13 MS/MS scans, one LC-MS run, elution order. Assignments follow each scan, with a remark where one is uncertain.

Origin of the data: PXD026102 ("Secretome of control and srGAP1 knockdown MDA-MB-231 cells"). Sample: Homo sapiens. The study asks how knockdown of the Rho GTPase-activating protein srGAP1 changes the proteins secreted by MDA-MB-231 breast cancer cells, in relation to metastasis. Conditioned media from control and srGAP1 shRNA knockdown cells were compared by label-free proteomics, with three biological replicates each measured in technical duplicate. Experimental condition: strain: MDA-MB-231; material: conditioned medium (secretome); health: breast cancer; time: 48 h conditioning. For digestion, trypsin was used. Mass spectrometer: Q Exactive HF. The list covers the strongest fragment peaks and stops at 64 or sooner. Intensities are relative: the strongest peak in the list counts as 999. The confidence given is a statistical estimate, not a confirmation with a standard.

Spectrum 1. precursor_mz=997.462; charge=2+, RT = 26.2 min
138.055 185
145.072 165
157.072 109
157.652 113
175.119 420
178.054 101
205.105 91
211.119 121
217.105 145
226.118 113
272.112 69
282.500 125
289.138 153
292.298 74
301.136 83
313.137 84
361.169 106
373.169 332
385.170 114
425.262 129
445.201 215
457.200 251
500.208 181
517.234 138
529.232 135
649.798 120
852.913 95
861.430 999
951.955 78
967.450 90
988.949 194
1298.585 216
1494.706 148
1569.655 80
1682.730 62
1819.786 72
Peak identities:
y1 175.12
int. PQ 226.12
y3 425.26
b4 500.21
y11++ 649.80
y15-NH3++ 852.91
y15++ 861.43
precursor-NH3++ 988.95
y11 1298.59
y13 1494.71
b14 1569.66
b15 1682.73
b16 1819.79
Best hit: [+27.9949]-EDARPVPQGSC[+57.0215]QSELHR, probability 30%

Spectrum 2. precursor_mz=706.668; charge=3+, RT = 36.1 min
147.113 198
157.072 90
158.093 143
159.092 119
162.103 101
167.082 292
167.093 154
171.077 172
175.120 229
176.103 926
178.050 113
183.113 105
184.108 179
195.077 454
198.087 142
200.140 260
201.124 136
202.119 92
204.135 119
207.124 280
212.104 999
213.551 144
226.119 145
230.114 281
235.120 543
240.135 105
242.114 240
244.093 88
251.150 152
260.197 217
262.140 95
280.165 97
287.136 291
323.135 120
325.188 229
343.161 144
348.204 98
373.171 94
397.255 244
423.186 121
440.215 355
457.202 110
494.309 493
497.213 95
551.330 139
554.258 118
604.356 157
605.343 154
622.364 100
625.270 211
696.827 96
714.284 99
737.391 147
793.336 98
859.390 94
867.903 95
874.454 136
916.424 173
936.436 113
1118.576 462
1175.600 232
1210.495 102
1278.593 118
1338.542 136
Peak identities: -
Best hit: unassigned

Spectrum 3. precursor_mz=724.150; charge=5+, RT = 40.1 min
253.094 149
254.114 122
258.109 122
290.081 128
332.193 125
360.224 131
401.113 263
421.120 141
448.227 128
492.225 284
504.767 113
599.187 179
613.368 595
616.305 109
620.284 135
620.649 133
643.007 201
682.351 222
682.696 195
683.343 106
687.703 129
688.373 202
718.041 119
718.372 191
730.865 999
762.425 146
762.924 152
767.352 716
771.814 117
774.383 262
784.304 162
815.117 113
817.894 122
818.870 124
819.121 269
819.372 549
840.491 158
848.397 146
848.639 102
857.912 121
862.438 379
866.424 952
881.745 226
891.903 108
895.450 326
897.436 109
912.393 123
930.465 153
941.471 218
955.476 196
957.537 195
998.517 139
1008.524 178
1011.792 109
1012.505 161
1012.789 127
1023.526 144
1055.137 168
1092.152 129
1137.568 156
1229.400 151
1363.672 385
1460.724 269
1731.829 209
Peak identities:
int. HD 253.09
int. QE 258.11
int. EC[+57.0215] 290.08
y3 332.19
int. EC[+57.0215]M 421.12
y7++ 448.23
y4 492.23
y8++ 504.77
y5 620.28
y16+++ 620.65
y18+++ 682.35
y12++ 730.87
y6 767.35
y13++ 774.38
y14++ 817.89
y15-NH3++ 857.91
y15++ 866.42
y23+++ 881.75
y7 895.45
y16++ 930.47
b8-H2O 955.48
y8 1008.52
y26+++ 1011.79
y9 1137.57
y11 1363.67
y12 1460.72
y15 1731.83
Best hit: LLVQEC[+57.0215]MVHDC[+57.0215]ADGKKPSSPPEELKFQC[+57.0215]GQK isolated at M+1, probability 98%
PTMs: carbamidomethylation on C6, carbamidomethylation on C11 and carbamidomethylation on C28; Matched intensity: 51%; Bonds covered: 16 of 30; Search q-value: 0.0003

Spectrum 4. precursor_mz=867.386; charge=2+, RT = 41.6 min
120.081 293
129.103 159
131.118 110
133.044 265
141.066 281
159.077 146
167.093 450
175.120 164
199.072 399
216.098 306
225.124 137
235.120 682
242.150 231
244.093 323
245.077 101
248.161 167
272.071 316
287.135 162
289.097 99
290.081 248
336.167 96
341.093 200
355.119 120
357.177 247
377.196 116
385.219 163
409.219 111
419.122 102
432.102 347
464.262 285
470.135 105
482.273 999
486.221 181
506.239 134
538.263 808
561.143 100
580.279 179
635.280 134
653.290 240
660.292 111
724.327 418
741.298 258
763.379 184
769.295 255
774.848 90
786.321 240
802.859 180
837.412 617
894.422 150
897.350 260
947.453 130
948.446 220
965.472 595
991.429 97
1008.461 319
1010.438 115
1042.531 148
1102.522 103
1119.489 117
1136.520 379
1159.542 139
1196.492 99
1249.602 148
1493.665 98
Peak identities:
imm(F) 120.08
imm(C(cam)) 133.04
a2 216.10
b2 244.09
y2-NH3 287.14
b3 357.18
int. DSFR 506.24
y4 538.26
y5-H2O 635.28
y5 653.29
y6 724.33
a6 741.30
b6 769.30
y7 837.41
b7 897.35
y8-H2O 947.45
y8-NH3 948.45
y8 965.47
b8 1010.44
y9 1102.52
b10 1196.49
Best hit: [+57.0215]-GELDC[+57.0215]HQLADSFRE, probability 45% or GELDC[+57.0215]H[+57.0215]QLADSFRE, probability 20% or GE[+57.0215]LDC[+57.0215]HQLADSFRE, probability 10%

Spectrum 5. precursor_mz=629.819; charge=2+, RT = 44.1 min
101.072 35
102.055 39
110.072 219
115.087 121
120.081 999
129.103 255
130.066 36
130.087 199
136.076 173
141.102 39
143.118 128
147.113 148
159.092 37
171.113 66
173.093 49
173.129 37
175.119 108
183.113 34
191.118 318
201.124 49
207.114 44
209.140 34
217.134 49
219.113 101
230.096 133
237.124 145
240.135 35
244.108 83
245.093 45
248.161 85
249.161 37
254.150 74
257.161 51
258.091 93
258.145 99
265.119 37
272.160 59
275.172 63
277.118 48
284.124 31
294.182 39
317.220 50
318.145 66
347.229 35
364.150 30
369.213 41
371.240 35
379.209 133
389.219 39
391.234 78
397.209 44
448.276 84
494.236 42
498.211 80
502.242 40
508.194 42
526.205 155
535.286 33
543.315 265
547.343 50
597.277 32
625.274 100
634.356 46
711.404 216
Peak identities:
imm(H) 110.07
imm(F) 120.08
y1-H2O 129.10
y1-NH3 130.09
y1 147.11
b2 245.09
y2 294.18
y3 391.23
a5 498.21
b5-H2O 508.19
b5 526.21
y5 535.29
a6 597.28
b6 625.27
y6 634.36
Best hit: FN[-17.0265]GSHVVGSPFK, probability 70%

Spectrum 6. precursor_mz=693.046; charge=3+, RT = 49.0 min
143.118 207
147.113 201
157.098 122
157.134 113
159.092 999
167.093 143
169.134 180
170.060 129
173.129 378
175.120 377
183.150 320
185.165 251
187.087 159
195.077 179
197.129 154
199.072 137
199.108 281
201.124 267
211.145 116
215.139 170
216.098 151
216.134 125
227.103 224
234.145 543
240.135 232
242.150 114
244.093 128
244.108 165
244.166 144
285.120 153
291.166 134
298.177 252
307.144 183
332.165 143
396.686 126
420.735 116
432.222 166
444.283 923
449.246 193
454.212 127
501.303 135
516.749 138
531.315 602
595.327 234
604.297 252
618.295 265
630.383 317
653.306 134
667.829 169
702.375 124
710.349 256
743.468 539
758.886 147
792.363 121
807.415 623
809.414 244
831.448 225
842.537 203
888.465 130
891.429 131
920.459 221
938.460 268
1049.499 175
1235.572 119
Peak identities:
y1 147.11
imm(W) 159.09
y2-H2O 216.13
y2 234.15
int. SPL 298.18
b6++ 332.17
b7++ 396.69
y4 444.28
y5 531.32
b11++ 618.30
y6 630.38
b12++ 667.83
y7 743.47
b7 792.36
y8 842.54
b8 891.43
b10 1049.50
b11 1235.57
Best hit: GGPEKH[+57.0215]EVTGWVLVSPLSK, probability 40% or [+57.0215]-GGPEKHEVTGWVLVSPLSK, probability 10% or GGPEK[+57.0215]HEVTGWVLVSPLSK, probability 10% or GGPE[+57.0215]KHEVTGWVLVSPLSK, probability 10%

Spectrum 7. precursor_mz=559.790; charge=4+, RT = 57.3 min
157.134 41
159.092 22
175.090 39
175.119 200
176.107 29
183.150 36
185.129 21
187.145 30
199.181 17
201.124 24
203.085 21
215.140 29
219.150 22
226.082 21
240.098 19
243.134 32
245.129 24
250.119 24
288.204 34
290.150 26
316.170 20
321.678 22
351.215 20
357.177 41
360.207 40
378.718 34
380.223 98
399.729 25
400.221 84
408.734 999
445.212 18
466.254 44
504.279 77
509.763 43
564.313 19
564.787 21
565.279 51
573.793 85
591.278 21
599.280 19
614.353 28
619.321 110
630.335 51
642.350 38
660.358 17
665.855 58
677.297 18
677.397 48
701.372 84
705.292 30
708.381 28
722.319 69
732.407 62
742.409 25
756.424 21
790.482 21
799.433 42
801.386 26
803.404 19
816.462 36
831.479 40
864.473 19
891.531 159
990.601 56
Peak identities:
int. AL-CO 157.13
a2 175.09
y1 175.12
int. AL 185.13
b2 203.09
int. LE-CO 215.14
int. LE 243.13
b3 316.17
int. PPR 351.22
int. LEN 357.18
y5++ 360.21
y6-NH3++ 400.22
y6++ 408.73
b4 445.21
y3 466.25
y8++ 509.76
y9-H2O++ 564.79
y9-NH3++ 565.28
y9++ 573.79
y10++ 630.34
int. PPRPH[+57.0215] 642.35
y11++ 665.86
y12++ 701.37
b6-NH3 705.29
b6 722.32
y6-NH3 799.43
y6 816.46
Best hit: MALENYLAALQSDPPRPH[+57.0215]R, probability 70%

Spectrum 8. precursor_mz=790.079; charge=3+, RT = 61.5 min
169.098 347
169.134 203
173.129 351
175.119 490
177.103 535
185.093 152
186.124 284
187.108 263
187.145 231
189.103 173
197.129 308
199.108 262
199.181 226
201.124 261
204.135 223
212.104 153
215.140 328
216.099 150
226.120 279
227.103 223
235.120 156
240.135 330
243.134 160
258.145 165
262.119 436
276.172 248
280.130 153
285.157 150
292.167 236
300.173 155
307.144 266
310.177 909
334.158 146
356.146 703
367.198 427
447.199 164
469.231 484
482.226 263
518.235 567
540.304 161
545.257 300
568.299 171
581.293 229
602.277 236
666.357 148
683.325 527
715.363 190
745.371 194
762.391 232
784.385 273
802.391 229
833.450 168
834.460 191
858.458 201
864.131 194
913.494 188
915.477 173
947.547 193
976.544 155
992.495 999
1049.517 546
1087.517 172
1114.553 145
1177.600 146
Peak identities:
y1-H2O 186.12
y1-NH3 187.11
y1 204.14
int. PEE 356.15
y2 367.20
int. PEEL 469.23
y3 482.23
b5 545.26
int. PEELV 568.30
y4 581.29
int. PEELVD 683.33
b7 745.37
b8 858.46
y8 1049.52
Best hit: SAEKEISLWFKPEELVDYK[+57.0215], probability 35%

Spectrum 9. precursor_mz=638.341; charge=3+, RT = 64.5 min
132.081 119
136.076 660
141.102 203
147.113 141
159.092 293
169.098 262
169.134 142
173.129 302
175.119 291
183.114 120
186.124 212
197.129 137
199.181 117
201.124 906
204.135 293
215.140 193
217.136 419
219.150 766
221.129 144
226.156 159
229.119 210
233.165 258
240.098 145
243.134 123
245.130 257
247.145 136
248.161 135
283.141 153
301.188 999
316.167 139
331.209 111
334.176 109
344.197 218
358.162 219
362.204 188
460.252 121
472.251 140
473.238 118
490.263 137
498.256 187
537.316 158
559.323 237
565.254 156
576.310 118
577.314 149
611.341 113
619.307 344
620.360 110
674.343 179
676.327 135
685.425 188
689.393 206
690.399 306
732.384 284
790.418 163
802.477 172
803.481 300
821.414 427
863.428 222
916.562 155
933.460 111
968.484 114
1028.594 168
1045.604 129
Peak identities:
y1 147.11
y2 248.16
y3-H2O 344.20
y3 362.20
b7-H2O++ 460.25
y4-H2O 472.25
y4-NH3 473.24
y4 490.26
y5 619.31
y6 732.38
b6 790.42
y7 863.43
Best hit: [+57.0215]-FNKPFVFLMIEQNTK, probability 65% or FNK[+57.0215]PFVFLMIEQNTK, probability 5%

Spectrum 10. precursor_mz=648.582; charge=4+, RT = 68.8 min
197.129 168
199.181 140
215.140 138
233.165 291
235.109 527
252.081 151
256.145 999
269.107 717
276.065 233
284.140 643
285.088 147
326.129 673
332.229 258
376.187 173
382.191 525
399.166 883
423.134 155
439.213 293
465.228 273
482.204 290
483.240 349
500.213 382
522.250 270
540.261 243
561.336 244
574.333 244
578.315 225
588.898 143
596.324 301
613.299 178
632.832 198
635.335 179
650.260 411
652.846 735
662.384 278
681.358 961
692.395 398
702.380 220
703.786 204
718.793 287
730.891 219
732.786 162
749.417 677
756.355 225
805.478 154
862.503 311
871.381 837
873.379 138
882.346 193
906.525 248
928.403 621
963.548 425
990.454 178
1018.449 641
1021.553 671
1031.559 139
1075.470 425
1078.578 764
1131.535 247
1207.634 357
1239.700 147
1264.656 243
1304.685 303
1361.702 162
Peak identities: -
Best hit: none found

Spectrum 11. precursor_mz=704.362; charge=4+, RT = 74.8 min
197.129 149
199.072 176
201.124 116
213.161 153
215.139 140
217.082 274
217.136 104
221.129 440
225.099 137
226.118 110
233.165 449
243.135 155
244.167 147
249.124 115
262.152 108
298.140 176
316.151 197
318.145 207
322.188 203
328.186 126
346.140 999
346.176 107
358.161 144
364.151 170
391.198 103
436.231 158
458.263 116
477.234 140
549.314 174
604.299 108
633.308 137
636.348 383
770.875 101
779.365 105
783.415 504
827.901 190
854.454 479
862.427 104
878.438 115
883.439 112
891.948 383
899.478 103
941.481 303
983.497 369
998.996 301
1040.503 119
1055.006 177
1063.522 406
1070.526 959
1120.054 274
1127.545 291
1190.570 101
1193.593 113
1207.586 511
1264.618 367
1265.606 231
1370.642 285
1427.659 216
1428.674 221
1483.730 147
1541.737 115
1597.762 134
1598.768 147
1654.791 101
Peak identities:
int. DT-H2O 199.07
int. SI 201.12
b2 213.16
int. LE-CO 215.14
int. DT 217.08
int. TF-CO 221.13
int. LE 243.14
int. TF 249.12
int. VDT-H2O 298.14
int. VDT 316.15
y2 322.19
b3 328.19
int. DTF-H2O 346.14
int. LED 358.16
int. DTF 364.15
int. NLY 391.20
y3 436.23
int. DTFL 477.23
y4 549.31
y5 636.35
y12++ 770.88
y6 783.42
y13++ 827.90
y7 854.45
y14-NH3++ 883.44
y14++ 891.95
y15++ 941.48
y8 983.50
y16++ 999.00
y17-NH3++ 1055.01
y17++ 1063.52
y9 1070.53
y18++ 1120.05
y19++ 1193.59
y10 1264.62
y11 1427.66
y11 13C 1428.67
y13 1654.79
Best hit: LVDTFLEDVKNLYH[+57.0215]SEAFSINFR, probability 30% or LVDTFLEDVK[+57.0215]NLYHSEAFSINFR, probability 15%

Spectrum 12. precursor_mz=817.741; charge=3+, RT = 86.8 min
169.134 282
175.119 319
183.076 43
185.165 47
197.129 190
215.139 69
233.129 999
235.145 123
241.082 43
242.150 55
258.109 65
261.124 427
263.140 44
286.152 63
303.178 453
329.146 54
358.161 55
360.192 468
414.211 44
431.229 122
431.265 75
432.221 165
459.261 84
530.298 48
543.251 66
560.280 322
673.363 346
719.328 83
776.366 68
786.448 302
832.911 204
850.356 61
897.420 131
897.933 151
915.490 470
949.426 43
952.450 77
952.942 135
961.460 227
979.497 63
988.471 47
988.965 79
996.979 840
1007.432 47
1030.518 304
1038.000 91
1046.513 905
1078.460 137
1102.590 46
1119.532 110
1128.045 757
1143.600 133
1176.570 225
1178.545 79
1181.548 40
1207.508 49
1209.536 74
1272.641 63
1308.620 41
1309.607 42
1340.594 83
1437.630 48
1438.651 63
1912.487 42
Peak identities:
a2 169.13
y1 175.12
b2 197.13
int. PY-CO 233.13
int. YV-CO 235.15
int. IQ 242.15
int. QE 258.11
int. PY 261.12
int. YV 263.14
y2-NH3 286.15
y2 303.18
int. AQE 329.15
int. EID 358.16
b3 360.19
y3-H2O 414.21
int. PYVA 431.23
a4 431.27
y3 432.22
b4 459.26
b5 530.30
y4-NH3 543.25
y4 560.28
y5 673.36
y12++ 776.37
y6 786.45
y13++ 832.91
y7 915.49
y15-H2O++ 952.45
y15-NH3++ 952.94
y15++ 961.46
y16-NH3++ 988.47
y16-NH3++ 13C 988.97
y16++ 996.98
y8 1030.52
y17-NH3++ 1038.00
y17++ 1046.51
y18-NH3++ 1119.53
y18++ 1128.05
y9 1143.60
y19++ 1176.57
y10 1272.64
b11 1308.62
Best hit: VPYVAQEIQEEIDELLQEQR, carrying a sodium ion in place of a proton (+21.982 Da) at an undetermined site, probability 90%

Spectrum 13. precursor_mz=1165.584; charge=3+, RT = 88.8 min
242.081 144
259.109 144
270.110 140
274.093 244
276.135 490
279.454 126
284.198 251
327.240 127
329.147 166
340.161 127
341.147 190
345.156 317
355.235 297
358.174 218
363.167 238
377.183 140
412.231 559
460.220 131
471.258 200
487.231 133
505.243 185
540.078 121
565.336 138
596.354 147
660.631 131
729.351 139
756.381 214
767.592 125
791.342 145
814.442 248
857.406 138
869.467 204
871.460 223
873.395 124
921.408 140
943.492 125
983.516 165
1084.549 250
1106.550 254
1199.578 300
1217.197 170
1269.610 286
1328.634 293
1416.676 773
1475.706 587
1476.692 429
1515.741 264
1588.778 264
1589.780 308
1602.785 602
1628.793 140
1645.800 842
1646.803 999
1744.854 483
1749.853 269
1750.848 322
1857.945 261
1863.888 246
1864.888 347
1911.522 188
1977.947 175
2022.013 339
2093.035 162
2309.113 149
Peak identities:
b2-NH3 259.11
b2 276.14
int. QEA 329.15
b3-H2O 345.16
int. IGAL 355.24
int. QSAA 358.17
b3 363.17
y3 412.23
b5-H2O 487.23
b5 505.24
y5 596.35
b8-NH3 729.35
y6 756.38
y7 869.47
y8 983.52
y9 1084.55
y10 1199.58
y11 1328.63
y12 1475.71
y13 1588.78
y13 13C 1589.78
y14-NH3 1628.79
y14 1645.80
y14 13C 1646.80
y15 1744.85
b17 1750.85
y16 1857.95
Best hit: FQSAAIGALQEASEAYLVGLFEDTNLC[+57.0215]AIH[+57.0215]AK, probability 70%